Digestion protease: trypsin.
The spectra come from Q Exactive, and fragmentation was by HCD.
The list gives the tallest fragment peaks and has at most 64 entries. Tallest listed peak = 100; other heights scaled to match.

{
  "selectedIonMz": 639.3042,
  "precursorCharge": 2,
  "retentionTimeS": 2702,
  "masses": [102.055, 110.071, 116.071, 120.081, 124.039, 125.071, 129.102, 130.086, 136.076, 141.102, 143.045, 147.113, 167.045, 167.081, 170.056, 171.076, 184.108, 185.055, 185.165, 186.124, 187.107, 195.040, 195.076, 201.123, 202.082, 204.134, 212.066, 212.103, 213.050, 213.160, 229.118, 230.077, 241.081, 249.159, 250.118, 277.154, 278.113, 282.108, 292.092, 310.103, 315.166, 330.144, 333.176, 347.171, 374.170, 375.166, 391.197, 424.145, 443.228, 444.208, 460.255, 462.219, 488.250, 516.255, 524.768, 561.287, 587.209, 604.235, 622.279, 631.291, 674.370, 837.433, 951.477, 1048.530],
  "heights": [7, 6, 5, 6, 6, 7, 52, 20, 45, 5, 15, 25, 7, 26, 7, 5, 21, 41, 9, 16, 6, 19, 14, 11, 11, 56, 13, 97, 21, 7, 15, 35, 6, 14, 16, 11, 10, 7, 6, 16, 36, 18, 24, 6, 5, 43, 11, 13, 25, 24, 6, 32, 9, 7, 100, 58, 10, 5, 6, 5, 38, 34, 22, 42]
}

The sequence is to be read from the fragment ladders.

Taking the precursor at m/z 639.3042 with its charge of 2+, we get a neutral mass of 1276.594 Da.

Stepping through the y ions from the C-terminus, beginning from water plus a proton (19.018):
y1 147.113: +128.095 = K
y2 204.134: +57.021 = G
y3 333.176: +129.042 = E
y4 462.219: +129.043 = E
y5 561.287: +99.068 = V
y6 674.370: +113.083 = L/I
y7 837.433: +163.063 = Y
y8 951.477: +114.044 = N
y9 1048.530: +97.053 = P
From the final y ion to the full peptide (MH+): 229.07 = a gap, perhaps D + N

b series, reading in from the N-terminus, initial value a proton (1.007):
b2 230.077: +229.070 = a gap, perhaps D + N
b ion 604.235: +374.158 = an unassigned stretch

From these steps alone: [229.070 Da]PNYLVEEGK. I and L are not distinguished.

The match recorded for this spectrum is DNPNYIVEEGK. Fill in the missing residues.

229.070 Da is DN, whose residues add up to 229.070.
Calculated mass 1276.594 Da; observed 1276.594 Da.

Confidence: secure
Identified fragments:
* 102.055 = E immonium
* 129.102 = y1-H2O
* 130.086 = y1-NH3
* 136.076 = Y immonium
* 147.113 = y1
* 184.108 = NP-CO internal
* 185.165 = IV-CO internal
* 186.124 = y2-H2O
* 187.107 = y2-NH3
* 201.123 = VE-CO internal
* 202.082 = a2
* 204.134 = y2
* 212.066 = b2-H2O
* 212.103 = NP internal
* 213.050 = b2-NH3
* 213.160 = IV internal
* 229.118 = VE internal
* 230.077 = b2
* 249.159 = YI-CO internal
* 250.118 = NY-CO internal
* 277.154 = YI internal
* 278.113 = NY internal
* 310.103 = b3-NH3
* 315.166 = y3-H2O
* 333.176 = y3
* 375.166 = PNY internal
* 391.197 = NYI internal
* 424.145 = b4-NH3
* 444.208 = y4-H2O
* 462.219 = y4
* 488.250 = PNYI internal
* 516.255 = y9-NH3^2+
* 524.768 = y9^2+
* 561.287 = y5
* 587.209 = b5-NH3
* 604.235 = b5
* 674.370 = y6
* 837.433 = y7
* 951.477 = y8
* 1048.530 = y9